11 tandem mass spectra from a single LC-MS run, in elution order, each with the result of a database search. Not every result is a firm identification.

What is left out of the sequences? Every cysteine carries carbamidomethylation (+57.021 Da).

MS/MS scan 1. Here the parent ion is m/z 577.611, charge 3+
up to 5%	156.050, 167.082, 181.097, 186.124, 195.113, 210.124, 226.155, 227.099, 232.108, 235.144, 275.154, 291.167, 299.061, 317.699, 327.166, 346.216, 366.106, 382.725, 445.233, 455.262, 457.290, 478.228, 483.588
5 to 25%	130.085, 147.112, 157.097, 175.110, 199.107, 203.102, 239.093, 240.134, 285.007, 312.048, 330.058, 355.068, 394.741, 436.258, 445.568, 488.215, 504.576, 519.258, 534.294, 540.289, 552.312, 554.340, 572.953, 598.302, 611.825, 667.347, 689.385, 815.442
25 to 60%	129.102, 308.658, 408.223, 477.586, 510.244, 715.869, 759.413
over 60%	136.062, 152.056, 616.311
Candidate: TTPPTQKPPS[+79.9663]PPMSGK
Confidence: likely
Runners-up: TTPPT[+79.9663]QKPPSPPMSGK, long shot
The doubt is over which residue is modified.
From protein: Abl interactor 2 (ABI2, Q9NYB9)
Peak annotations (first sequence):
mz,ion
129.102,y1-H2O
130.085,y1-NH3
147.112,y1
175.110,a2
186.124,y2-H2O
203.102,b2
291.167,y3
308.658,y6++
327.166,PTQ internal
455.262,PTQK internal
510.244,y14+++
519.258,y5
552.312,PPTQK internal
598.302,y6-H2O
616.311,y6
667.347,y13-H3PO4++
715.869,y14-H3PO4++

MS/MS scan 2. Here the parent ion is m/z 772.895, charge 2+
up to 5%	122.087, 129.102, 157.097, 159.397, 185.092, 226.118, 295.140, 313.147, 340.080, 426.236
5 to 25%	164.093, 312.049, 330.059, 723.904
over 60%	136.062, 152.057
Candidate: SPQLSLS[+79.9663]PRPASPK
Confidence: long shot
Runners-up: SPQLSLSPRPAS[+79.9663]PK, long shot; SPQLS[+79.9663]LSPRPASPK, long shot
The doubt is over which residue is modified.
Peak annotations (first sequence):
mz,ion
129.102,y1-H2O
157.097,a2
185.092,b2
295.140,b3-H2O
313.147,b3
426.236,b4
723.904,precursor-H3PO4++

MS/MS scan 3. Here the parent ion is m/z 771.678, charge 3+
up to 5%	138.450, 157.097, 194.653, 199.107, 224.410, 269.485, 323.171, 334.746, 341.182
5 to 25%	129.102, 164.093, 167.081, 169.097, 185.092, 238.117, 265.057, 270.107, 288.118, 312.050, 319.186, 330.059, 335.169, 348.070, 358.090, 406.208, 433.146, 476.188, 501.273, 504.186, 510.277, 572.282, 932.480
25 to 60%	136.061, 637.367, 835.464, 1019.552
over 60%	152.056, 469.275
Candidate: ESAAPAS[+79.9663]PAPS[+79.9663]PAPSPTPAPPQK
Confidence: toss-up
Peak annotations:
mz,ion
129.102,y1-H2O
157.097,PS-CO internal
167.081,PS-H2O internal
169.097,AP internal
185.092,PS internal
199.107,PT internal
265.057,S[+79.9663]P internal
270.107,b3-H2O
288.118,b3
319.186,y6++
323.171,PPQ internal
433.146,PAS[+79.9663]P internal
469.275,y4
501.273,y10-H2O++
504.186,PAS[+79.9663]PA internal
510.277,y10++
637.367,y6
835.464,y8
1019.552,y10

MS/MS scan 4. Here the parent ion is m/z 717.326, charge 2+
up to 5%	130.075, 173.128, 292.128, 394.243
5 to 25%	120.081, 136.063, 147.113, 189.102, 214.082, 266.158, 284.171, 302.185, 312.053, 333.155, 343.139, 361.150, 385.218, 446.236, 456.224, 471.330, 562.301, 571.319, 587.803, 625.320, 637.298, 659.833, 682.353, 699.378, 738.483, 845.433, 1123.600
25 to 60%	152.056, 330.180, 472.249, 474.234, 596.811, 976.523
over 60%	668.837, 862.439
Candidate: SGS[+79.9663]FLYQVSTHK
Confidence: very likely
Runners-up: S[+79.9663]GSFLYQVSTHK, long shot
The doubt is over which residue is modified.
Chemical formula: C61H93N16O22P
From protein: Filaggrin (FLG, P20930)
Residues whose order the peaks leave open: S1-L5
Peak annotations (first sequence):
mz,ion
120.081,immonium F
147.113,y1
214.082,b3-H3PO4
266.158,y2-H2O
284.171,y2
292.128,YQ internal
361.150,b4-H3PO4
385.218,y3
472.249,y4
474.234,b5-H3PO4
571.319,y5
637.298,b6-H3PO4
682.353,y6-NH3
699.378,y6
862.439,y7

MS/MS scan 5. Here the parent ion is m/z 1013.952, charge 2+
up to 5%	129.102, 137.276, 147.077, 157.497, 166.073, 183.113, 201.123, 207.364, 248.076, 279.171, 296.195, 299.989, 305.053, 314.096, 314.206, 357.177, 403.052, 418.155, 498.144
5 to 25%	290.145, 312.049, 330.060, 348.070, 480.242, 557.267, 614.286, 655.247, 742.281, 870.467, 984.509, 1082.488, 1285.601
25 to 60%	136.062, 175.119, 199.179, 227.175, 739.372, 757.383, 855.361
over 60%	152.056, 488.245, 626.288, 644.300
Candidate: LLSSNEDDANILSS[+79.9663]PTDR
Confidence: near certain
Chemical formula: C79H132N23O37P
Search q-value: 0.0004
From protein: Mediator of RNA polymerase II transcription subunit 24 (MED24, O75448)
Residues whose order the peaks leave open: S4-A9, N10-I11, P15-T16
Peak annotations:
mz,ion
175.119,y1
183.113,LS-H2O internal
199.179,a2
201.123,LS internal
227.175,b2
290.145,y2
296.195,b3-H2O
314.206,b3
418.155,SSNE internal
488.245,y4
557.267,y5-H3PO4
644.300,y6-H3PO4
655.247,y5
742.281,y6
757.383,y7-H3PO4
855.361,y7
870.467,y8-H3PO4
984.509,y9-H3PO4
1082.488,y9
1285.601,y12-H3PO4

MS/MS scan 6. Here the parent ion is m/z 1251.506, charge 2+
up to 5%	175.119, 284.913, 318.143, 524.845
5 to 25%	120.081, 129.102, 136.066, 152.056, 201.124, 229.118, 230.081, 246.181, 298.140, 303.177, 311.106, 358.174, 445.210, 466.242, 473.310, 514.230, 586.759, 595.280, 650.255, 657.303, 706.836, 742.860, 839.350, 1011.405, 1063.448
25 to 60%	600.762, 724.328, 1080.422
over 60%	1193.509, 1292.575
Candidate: EVFSSCSSEVVLS[+79.9663]GDDEEYQR
Confidence: near certain
Chemical formula: C100H153N26O45PS
From protein: Neuroblast differentiation-associated protein AHNAK (AHNAK, Q09666)
Residues whose order the peaks leave open: E1-V2, F3-S13, G14-D15
Peak annotations:
mz,ion
120.081,immonium F
175.119,y1
201.124,a2
229.118,b2
303.177,y2
358.174,b3-H2O
445.210,b4-H2O
466.242,y3
595.280,y4
724.328,y5
839.350,y6
1011.405,y8
1080.422,y9-H3PO4
1193.509,b11-H2O
1292.575,y11-H3PO4

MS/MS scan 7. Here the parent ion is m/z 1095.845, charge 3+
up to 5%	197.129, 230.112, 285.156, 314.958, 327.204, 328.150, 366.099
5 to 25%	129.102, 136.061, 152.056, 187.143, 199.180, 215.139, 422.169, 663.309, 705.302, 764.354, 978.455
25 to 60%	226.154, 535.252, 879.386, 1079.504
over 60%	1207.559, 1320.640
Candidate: LTPKPETS[+79.9663]FEENDGNIILGATVDTQLCDK
Confidence: toss-up
Runners-up: LTPKPET[+79.9663]SFEENDGNIILGATVDTQLCDK, long shot; LT[+79.9663]PKPETSFEENDGNIILGATVDTQLCDK, long shot
The doubt is over which residue is modified.
From protein: Liprin-beta-1 (PPFIBP1, Q86W92)
Peak annotations (first sequence):
mz,ion
129.102,y1-H2O
187.143,a2
197.129,b2-H2O
215.139,b2
226.154,PK internal
230.112,TQ internal
285.156,GNI internal
327.204,TPK internal
328.150,PET internal
422.169,y3
535.252,y4
663.309,y5
764.354,y6
879.386,y7
978.455,y8
1079.504,y9
1207.559,y11
1320.640,y12

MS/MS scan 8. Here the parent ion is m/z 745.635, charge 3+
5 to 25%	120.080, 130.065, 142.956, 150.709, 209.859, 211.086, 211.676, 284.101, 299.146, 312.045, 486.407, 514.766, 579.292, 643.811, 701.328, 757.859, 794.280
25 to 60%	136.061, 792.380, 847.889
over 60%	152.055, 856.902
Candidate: AS[+79.9663]WES[+79.9663]LDEEWRAPQAGSR
Confidence: very likely
Chemical formula: C89H133N27O37P2
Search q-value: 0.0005
From protein: Cdc42 effector protein 1 (CDC42EP1, Q00587)
Residues whose order the peaks leave open: A1-S5, W10-R18
Peak annotations:
mz,ion
514.766,y9++
579.292,y10++
643.811,y11++
701.328,y12++
757.859,y13++
792.380,y14-H3PO4++
856.902,y15-H3PO4++

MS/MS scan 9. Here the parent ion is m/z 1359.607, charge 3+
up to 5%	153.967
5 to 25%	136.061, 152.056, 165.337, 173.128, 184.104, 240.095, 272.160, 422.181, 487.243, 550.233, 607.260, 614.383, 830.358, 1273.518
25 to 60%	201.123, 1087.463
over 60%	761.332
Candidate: SLASQPTELNSEVLEQSQQSTSLTFGEGAES[+79.9663]PGGQSCR
Confidence: very likely
Chemical formula: C163H263N48O70PS
From protein: FERM, ARHGEF and pleckstrin domain-containing protein 1 (FARP1, Q9Y4F1)
Residues whose order the peaks leave open: S1-L2, S4-Q5, P6-S31, P32-G33, S36-R38
Peak annotations:
mz,ion
173.128,a2
201.123,b2
272.160,b3
422.181,y3
487.243,b5
550.233,y4
607.260,y5
761.332,y7
830.358,y8-H3PO4
1087.463,y11-H3PO4
1273.518,y13-H3PO4

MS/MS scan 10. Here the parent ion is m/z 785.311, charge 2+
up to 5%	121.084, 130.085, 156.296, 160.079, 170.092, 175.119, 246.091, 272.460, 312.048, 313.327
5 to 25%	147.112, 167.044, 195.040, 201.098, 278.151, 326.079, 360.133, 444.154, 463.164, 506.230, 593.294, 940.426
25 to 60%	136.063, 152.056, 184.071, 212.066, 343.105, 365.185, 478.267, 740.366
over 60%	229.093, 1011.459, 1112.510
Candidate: NNMTAS[+79.9663]MFDLSMK
Confidence: near certain
Chemical formula: C61H101N16O24PS3
Residues whose order the peaks leave open: T4-M7
Peak annotations:
mz,ion
130.085,y1-NH3
147.112,y1
201.098,a2
212.066,b2-NH3
229.093,b2
246.091,NM internal
278.151,y2
343.105,b3-NH3
360.133,b3
365.185,y3
444.154,b4-NH3
478.267,y4
506.230,y9-H3PO4++
593.294,y5
740.366,y6
940.426,y8-H3PO4
1011.459,y9-H3PO4
1112.510,y10-H3PO4

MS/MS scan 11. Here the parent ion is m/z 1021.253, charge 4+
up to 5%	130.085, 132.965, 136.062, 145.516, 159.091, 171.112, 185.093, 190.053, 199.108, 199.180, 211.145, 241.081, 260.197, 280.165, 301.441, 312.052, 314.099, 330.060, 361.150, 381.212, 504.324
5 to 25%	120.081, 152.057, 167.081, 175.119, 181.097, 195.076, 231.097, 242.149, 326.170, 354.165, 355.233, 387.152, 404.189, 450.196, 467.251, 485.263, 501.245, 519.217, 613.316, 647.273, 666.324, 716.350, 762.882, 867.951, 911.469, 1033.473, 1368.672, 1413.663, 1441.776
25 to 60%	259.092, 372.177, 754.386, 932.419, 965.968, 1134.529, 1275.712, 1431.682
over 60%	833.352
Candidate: EEILQPPEPHPVPPILT[+79.9663]PSPPSAFPTVTTVWQDNDR
Confidence: toss-up
Runners-up: EEILQPPEPHPVPPILTPS[+79.9663]PPSAFPTVTTVWQDNDR, toss-up
The doubt is over which residue is modified.
From protein: Tyrosine-protein phosphatase non-receptor type 12 (PTPN12, Q05209)
Peak annotations (first sequence):
mz,ion
120.081,immonium F
159.091,immonium W
167.081,PS-H2O internal
171.112,PT-CO internal
175.119,y1
181.097,PT-H2O internal
185.093,PS internal
199.108,PT internal
211.145,PI internal
231.097,a2
241.081,b2-H2O
242.149,LQ internal
259.092,b2
354.165,b3-H2O
355.233,ILQ internal
372.177,b3
404.189,y3
467.251,b4-H2O
485.263,b4
519.217,y4
613.316,b5
647.273,y5
716.350,y12++
833.352,y6
932.419,y7
965.968,y17++
1033.473,y8
1134.529,y9
1413.663,y12-H2O
1431.682,y12

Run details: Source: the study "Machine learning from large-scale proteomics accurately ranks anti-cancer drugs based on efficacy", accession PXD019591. Origin (species): Homo sapiens. Experimental condition: material: cancer cell line. Protease used: trypsin. Measured on Q Exactive Plus.